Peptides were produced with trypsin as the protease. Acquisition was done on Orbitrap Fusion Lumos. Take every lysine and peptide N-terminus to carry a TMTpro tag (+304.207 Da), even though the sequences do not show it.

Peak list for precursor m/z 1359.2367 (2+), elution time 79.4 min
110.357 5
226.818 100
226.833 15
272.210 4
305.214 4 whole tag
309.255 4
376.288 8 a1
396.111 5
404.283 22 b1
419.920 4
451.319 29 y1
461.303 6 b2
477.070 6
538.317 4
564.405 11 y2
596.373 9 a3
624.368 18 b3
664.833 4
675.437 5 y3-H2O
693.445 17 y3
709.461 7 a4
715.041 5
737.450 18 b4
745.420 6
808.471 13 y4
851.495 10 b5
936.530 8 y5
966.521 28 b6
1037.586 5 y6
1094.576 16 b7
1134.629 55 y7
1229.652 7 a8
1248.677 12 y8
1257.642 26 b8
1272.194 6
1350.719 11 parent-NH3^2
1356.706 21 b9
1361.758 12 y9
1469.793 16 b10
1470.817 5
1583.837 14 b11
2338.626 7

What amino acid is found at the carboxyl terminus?
Residue: lysine (K).

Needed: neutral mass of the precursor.
2716.459 Da, which is the difference m/z − 1.00728 multiplied by 2.

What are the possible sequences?
VGYINDQYVLNPTQDELK (99%)

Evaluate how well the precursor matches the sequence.
Error in ppm: +0.7 (calculated m/z 1359.2357).